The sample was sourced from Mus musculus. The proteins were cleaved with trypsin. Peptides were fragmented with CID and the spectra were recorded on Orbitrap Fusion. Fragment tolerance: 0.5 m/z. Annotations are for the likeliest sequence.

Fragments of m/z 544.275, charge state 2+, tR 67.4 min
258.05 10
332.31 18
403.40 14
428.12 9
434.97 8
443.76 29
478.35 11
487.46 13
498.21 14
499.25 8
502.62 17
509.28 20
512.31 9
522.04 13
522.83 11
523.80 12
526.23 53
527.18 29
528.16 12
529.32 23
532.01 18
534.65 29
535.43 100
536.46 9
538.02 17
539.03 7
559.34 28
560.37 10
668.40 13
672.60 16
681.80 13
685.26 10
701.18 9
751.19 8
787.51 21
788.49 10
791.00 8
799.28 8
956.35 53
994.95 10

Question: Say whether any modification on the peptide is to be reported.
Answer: Yes, a heavy SILAC label on R10.

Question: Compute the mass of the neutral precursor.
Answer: 1086.535 Da, which is the difference m/z − 1.00728 multiplied by 2.

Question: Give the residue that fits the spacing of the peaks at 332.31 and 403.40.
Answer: A difference of 71.09 is observed; it matches alanine (A), residue mass 71.04.

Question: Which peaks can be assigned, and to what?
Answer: 332.31 [y2+], 403.40 [y3+], 502.62 [y4+], 559.34 [y5+], 672.60 [y6+], 787.51 [y7+], 487.46 [y9++], 529.32 [b5+], 685.26 [b7+], 512.31 [b5-NH3+], 668.40 [b7-NH3+], 535.43 [p-H2O++], 560.37 [y5+ iso1], 788.49 [y7+ iso1]

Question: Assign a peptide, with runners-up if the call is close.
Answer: {"NGEDLGVAFR[Label:13C(6)15N(4)]": "secure, 99%"}

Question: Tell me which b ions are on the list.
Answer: b5 and b7.

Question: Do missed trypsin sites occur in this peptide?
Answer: There are none.